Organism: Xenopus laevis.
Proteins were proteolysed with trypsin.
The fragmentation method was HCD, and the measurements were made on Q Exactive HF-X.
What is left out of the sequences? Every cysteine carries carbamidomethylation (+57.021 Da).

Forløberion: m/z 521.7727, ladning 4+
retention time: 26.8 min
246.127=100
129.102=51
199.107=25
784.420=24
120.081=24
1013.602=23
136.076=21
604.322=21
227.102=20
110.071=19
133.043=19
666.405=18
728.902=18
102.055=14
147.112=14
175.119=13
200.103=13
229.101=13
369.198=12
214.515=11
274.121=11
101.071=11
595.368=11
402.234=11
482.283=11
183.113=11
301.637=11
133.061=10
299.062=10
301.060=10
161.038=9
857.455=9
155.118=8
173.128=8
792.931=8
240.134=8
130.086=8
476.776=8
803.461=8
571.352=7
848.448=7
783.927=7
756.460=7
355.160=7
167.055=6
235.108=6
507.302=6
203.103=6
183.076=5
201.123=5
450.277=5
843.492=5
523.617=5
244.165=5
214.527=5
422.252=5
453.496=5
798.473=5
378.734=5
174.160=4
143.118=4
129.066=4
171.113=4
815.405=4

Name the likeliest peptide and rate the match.
CLPEQGEEKPLHALLHGR
Probability correct: 99%
Close rivals: nothing close

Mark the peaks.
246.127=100 a2+
129.102=51 none
199.107=25 internal PE-CO
784.420=24 y14-NH3++
120.081=24 none
1013.602=23 y9+
136.076=21 none
604.322=21 y16+++
227.102=20 internal PE
110.071=19 imm H
133.043=19 a1+
666.405=18 y6+
728.902=18 y13++
102.055=14 imm E
147.112=14 none
175.119=13 y1+
200.103=13 none
229.101=13 none
369.198=12 y3+
214.515=11 none
274.121=11 b2+
101.071=11 imm Q
595.368=11 y5+
402.234=11 y7++
482.283=11 y4+
183.113=11 none
301.637=11 none
133.061=10 none
299.062=10 none
301.060=10 none
161.038=9 none
857.455=9 y15++
155.118=8 none
173.128=8 none
792.931=8 y14++
240.134=8 none
130.086=8 none
476.776=8 none
803.461=8 y7+
571.352=7 y10++
848.448=7 y15-H2O++
783.927=7 y14-H2O++
756.460=7 none
355.160=7 internal PEQ
167.055=6 none
235.108=6 none
507.302=6 y9++
203.103=6 none
183.076=5 none
201.123=5 none
450.277=5 none
843.492=5 none
523.617=5 none
244.165=5 none
214.527=5 none
422.252=5 none
453.496=5 y16++++
798.473=5 none
378.734=5 none
174.160=4 none
143.118=4 none
129.066=4 none
171.113=4 none
815.405=4 none